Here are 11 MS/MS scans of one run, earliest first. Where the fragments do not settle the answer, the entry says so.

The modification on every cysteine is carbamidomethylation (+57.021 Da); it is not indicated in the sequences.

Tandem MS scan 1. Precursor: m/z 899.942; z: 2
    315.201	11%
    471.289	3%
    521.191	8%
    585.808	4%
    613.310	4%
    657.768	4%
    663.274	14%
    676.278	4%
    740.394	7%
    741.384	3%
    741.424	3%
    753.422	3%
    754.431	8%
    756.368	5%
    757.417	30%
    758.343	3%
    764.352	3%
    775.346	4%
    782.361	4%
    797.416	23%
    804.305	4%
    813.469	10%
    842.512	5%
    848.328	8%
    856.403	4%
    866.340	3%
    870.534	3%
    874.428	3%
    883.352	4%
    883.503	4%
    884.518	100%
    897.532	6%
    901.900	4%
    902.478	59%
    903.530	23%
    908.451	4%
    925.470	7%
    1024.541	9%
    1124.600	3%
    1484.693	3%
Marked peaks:
315.201 y3 +PAK
471.289 y5 +GV
740.394 y8 +PGN[Deamidated]
797.416 y9 +G
925.470 y10 +Q
1024.541 y11 +V
676.278 b6
775.346 b7 +V
1484.693 b15
908.451 y10-NH3
856.403 b8-H2O
Peptide: SQTTEEVVQGPGN[Deamidated]GVPAK
Posterior probability: 0.85
Share of listed intensity explained: 19%

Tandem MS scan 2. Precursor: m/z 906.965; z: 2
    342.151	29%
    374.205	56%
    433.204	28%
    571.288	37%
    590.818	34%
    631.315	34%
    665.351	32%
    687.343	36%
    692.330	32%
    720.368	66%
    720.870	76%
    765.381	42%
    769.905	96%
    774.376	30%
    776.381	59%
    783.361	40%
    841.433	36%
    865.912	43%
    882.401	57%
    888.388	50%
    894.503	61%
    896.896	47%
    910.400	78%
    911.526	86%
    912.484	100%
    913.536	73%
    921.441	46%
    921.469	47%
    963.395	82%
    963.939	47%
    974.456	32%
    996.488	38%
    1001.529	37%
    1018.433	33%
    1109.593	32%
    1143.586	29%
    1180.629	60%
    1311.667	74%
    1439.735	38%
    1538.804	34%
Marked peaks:
374.205 y4
894.503 b9
1109.593 b11 +SQ
1180.629 b12 +A
590.818 b12(2+)
1311.667 b13 +M
1439.735 b14 +Q
720.368 b14(2+)
1538.804 b15 +V
769.905 b15(2+)
720.870 b14(2+)+i
Peptide: LISTSVHGVSQAMQVAAN
Posterior probability: 0.85
Share of listed intensity explained: 32%

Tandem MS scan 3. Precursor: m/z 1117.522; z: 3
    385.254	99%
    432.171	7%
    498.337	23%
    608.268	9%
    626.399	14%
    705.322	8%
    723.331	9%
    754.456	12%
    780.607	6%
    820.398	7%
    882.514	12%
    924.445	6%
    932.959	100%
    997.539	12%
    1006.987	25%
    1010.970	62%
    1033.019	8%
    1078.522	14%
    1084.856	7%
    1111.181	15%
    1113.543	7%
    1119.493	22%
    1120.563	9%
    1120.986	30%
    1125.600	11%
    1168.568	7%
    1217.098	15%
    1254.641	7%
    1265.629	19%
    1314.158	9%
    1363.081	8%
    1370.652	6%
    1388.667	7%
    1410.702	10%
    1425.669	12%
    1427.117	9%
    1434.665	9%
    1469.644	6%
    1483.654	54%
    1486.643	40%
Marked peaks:
385.254 y3 +PLR
498.337 y4 +L
626.399 y5 +Q
754.456 y6 +Q
882.514 y7 +Q
997.539 y8 +D
1125.600 y9 +Q
1254.641 y10 +E
820.398 y13(2+) +QEQ
932.959 y15(2+) +PQ
1033.019 y17(2+) +SL
1168.568 y20(2+) +PSS
1217.098 y21(2+) +P
1265.629 y22(2+) +P
1314.158 y23(2+) +P
1486.643 b15
924.445 y15-NH3(2+)
432.171 b5-H3PO4
723.331 b8-H3PO4
1388.667 b15-H3PO4
1084.856 precursor-H3PO4(3+)
Peptide: STSSS[Phospho]PPPPPPSSSLPQQEQEQDQQQLPLR
Posterior probability: 0.45
Alternative assignments: S[Phospho]TSSSPPPPPPSSSLPQQEQEQDQQQLPLR [0.25]; STSS[Phospho]SPPPPPPSSSLPQQEQEQDQQQLPLR [0.10]; STS[Phospho]SSPPPPPPSSSLPQQEQEQDQQQLPLR [0.10]
Too few site-determining ions to place the modification firmly.

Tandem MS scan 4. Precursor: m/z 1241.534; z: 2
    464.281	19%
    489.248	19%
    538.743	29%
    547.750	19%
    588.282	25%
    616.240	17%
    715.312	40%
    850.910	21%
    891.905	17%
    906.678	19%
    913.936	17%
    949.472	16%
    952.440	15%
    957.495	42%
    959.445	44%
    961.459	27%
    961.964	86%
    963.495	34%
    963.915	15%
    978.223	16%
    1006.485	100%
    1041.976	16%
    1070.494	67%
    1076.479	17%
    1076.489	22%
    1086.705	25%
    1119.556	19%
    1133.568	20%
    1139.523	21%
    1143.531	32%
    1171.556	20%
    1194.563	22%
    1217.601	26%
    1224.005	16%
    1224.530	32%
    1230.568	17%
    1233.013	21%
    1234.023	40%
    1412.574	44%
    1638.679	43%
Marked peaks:
464.281 y4
1412.574 y13
616.240 b5
715.312 b6 +V
1070.494 b9 +QNL
1233.013 precursor-NH3(2+)
Peptide: [Acetyl]-LDESEVQNLCNDGDNGSEGFIK
Posterior probability: 0.35

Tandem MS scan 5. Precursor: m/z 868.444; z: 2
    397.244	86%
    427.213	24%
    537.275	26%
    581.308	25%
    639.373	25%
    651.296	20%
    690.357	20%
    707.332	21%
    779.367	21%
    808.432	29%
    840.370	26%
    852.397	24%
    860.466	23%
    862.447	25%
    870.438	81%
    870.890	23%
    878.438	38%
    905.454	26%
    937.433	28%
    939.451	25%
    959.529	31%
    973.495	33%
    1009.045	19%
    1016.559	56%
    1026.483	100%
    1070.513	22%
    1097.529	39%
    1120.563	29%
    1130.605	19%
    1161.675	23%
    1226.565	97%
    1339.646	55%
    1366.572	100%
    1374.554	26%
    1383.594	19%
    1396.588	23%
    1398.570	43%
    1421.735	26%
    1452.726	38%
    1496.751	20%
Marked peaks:
939.451 y8
1026.483 y9 +S
1097.529 y10 +A
1226.565 y11 +E
1339.646 y12 +L
1452.726 y13 +L
397.244 b3 +[Acetyl]-LQL
639.373 b5 +LE
Peptide: [Acetyl]-LQLLEASSSEFNVTR
Posterior probability: 0.40

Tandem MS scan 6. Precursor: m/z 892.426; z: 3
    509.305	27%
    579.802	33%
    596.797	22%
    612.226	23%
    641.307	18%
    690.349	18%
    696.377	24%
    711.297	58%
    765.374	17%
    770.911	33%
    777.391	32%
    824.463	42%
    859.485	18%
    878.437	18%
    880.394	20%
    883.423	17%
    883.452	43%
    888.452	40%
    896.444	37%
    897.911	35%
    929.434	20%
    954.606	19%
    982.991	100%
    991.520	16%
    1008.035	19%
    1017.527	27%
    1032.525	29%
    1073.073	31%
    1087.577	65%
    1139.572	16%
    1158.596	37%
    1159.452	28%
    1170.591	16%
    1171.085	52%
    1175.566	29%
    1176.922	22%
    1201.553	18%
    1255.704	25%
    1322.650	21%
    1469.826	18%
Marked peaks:
1158.596 y11
579.802 y11(2+)
982.991 y19(2+)
1032.525 y20(2+) +V
612.226 b5
711.297 b6 +V
Peptide: GEDFYVPFLTSSSSPVETEAAQVSK
Posterior probability: 0.60

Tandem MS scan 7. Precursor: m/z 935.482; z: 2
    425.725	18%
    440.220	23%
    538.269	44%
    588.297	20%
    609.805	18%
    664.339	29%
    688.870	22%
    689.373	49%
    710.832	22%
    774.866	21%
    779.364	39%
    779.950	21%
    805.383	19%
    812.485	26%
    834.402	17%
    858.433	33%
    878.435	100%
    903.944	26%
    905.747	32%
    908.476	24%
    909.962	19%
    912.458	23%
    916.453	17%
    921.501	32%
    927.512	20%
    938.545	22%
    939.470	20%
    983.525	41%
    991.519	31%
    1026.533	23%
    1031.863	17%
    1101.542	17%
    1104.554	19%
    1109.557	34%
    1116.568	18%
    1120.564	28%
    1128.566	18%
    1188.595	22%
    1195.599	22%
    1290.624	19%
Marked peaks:
538.269 y4
908.476 y8
Peptide: TIIENLDYSVIAPYMK
Posterior probability: 0.60

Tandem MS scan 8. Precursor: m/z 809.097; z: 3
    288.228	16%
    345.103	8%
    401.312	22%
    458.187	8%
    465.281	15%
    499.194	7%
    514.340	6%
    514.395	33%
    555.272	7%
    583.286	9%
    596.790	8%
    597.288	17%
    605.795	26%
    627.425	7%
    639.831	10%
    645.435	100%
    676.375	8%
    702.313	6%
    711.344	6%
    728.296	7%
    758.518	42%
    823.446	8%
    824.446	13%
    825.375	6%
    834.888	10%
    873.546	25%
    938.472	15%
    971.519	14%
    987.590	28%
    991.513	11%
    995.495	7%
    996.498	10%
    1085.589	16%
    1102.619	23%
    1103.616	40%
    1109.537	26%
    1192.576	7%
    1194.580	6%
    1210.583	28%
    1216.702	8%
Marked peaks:
1210.583 y11
1102.619 b10
1192.576 y11-H2O
Peptide: LLAAVLWTAYLLADWTANYAVS
Posterior probability: 0.60

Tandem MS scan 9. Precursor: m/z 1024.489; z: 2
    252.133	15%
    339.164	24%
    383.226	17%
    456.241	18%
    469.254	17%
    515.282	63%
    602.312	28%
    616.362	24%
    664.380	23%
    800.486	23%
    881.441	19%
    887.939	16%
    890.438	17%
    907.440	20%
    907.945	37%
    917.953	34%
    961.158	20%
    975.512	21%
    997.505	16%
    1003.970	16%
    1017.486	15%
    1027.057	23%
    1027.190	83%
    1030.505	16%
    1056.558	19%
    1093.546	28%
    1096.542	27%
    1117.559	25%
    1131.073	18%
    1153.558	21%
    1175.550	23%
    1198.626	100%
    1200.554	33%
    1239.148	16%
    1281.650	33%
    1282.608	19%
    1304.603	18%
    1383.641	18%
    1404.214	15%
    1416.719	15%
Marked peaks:
664.380 y6
1096.542 y10
1153.558 y11 +G
1282.608 y12 +E
1383.641 y13 +T
907.440 y17(2+)
907.945 y17(2+)+i
Peptide: SFPFSVTEGPDGYPLIHAN
Posterior probability: 0.90
Share of listed intensity explained: 16%

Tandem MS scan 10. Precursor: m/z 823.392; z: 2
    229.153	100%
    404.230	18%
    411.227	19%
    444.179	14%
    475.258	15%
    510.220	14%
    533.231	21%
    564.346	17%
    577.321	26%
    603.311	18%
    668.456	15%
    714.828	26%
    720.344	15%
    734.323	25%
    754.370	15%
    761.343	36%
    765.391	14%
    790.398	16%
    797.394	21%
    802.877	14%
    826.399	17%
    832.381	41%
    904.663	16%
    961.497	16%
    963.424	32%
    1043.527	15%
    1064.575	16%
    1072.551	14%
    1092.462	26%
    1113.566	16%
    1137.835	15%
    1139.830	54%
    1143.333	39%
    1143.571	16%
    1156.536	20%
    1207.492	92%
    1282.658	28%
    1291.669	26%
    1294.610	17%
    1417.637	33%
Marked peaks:
229.153 y2 +PI
761.343 b8
832.381 b9 +A
963.424 b10 +M
1092.462 b11 +E
1207.492 b12 +D
1417.637 b14 +PI
Peptide: VGGFAAEEAMEDPIPI
Posterior probability: 0.90
Share of listed intensity explained: 36%

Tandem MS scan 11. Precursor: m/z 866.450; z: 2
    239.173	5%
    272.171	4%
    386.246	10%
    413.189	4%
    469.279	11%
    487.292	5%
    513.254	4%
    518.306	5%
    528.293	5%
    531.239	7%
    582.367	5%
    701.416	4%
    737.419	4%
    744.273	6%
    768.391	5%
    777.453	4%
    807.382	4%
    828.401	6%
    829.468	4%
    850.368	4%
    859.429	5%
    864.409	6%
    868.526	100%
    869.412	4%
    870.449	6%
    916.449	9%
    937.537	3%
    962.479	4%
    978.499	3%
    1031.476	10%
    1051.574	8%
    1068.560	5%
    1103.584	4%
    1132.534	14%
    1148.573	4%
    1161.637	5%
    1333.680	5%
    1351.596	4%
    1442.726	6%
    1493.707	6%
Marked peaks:
518.306 y4
859.429 y7 +PDE
916.449 y8 +G
1031.476 y9 +D
1132.534 y10 +T
1493.707 y13 +FTL
239.173 b2 +[Delta:H(2)C(2)]-VL
386.246 b3 +F
487.292 b4 +T
701.416 b6 +LT
469.279 b4-H2O
582.367 b5-H2O
Peptide: [Delta:H(2)C(2)]-VLFTLTDGPDEPFVR
Posterior probability: 0.85
Share of listed intensity explained: 28%

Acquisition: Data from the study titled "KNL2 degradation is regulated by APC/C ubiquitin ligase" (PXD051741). Sample from Arabidopsis thaliana. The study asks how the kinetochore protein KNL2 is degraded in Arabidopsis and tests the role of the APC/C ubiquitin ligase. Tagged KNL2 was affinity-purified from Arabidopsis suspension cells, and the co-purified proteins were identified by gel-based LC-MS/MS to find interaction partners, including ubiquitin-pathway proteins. The sample: extract: IgG bead affinity purification, in-gel tryptic digest. Proteins were cut into peptides with trypsin. Acquired on maXis.